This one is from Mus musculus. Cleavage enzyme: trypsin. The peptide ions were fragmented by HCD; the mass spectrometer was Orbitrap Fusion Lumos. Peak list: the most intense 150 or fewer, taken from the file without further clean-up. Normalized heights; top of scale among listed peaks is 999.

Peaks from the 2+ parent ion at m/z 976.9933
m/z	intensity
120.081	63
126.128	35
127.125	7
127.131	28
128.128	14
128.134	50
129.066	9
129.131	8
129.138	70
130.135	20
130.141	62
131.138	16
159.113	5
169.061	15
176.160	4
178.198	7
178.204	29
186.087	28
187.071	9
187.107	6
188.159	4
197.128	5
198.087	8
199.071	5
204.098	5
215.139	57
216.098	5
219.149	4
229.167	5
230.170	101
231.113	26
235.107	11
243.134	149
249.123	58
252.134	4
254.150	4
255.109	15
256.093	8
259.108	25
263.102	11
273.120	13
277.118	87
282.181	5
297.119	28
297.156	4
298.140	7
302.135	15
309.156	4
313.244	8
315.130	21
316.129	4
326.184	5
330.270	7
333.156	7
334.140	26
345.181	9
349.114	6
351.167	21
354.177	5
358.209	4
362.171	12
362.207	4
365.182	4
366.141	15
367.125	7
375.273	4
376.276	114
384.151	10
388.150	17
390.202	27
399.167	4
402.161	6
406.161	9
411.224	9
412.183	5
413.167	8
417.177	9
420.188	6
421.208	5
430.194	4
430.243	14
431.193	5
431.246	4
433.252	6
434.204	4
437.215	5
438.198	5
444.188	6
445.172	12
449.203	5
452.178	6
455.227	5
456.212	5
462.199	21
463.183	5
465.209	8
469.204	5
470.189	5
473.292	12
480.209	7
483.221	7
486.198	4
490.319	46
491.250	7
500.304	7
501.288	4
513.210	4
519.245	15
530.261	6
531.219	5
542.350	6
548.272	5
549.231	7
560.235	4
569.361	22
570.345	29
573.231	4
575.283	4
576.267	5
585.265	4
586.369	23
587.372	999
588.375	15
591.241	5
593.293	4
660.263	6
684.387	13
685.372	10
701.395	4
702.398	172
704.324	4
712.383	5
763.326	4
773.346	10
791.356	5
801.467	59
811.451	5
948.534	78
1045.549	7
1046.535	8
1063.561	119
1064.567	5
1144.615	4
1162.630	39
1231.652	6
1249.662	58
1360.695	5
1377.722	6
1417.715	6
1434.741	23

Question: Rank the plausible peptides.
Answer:
1. IEFEGQSVDFVDPNK[TMT6plex] 0.99

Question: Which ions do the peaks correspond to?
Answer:
120.081,Imm-F
126.128,reporter
127.125,reporter
127.131,reporter
128.128,reporter
128.134,reporter
129.131,reporter
129.138,reporter
130.135,reporter
130.141,reporter
131.138,reporter
159.113,internal SV-CO
169.061,internal EG-H2O
186.087,internal GQ
187.071,internal EG
187.107,internal SV
198.087,internal QS-H2O
215.139,a2
216.098,internal QS
230.170,whole tag
235.107,internal DF-CO
243.134,b2
249.123,internal EF-CO
255.109,internal GQS-H2O
259.108,internal EF-H2O
263.102,internal DF
273.120,internal GQS
277.118,internal EF
297.119,internal EGQ-H2O
302.135,internal SVD
315.130,internal EGQ
316.129,internal FEG-H2O
334.140,internal FEG
362.171,internal VDF
362.207,a3
376.276,y1
388.150,internal EFE-H2O
390.202,b3
402.161,internal EGQS
406.161,internal EFE
430.194,internal QSVD
449.203,internal SVDF
462.199,internal FEGQ
463.183,internal EFEG
473.292,y2-NH3
490.319,y2
491.250,a4
519.245,b4
548.272,a5
569.361,y3-H2O
570.345,y3-NH3
576.267,b5
587.372,y3
588.375,y3 isotope
684.387,y4-H2O
685.372,y4-NH3
702.398,y4
704.324,b6
773.346,b7-H2O
791.356,b7
801.467,y5
948.534,y6
1045.549,y7-H2O
1046.535,y7-NH3
1063.561,y7
1064.567,y7 isotope
1144.615,y8-H2O
1162.630,y8
1231.652,y9-H2O
1249.662,y9
1360.695,y10-NH3
1377.722,y10
1417.715,y11-NH3
1434.741,y11

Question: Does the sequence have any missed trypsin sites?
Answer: The peptide contains none.

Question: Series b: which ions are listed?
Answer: b2, b3, b4, b5, b6 and b7.

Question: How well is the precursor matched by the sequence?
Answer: The error is -0.5 ppm relative to the theoretical m/z of 976.9938.

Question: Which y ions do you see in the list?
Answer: y1, y2, y3, y4, y5, y6, y7, y8, y9, y10 and y11.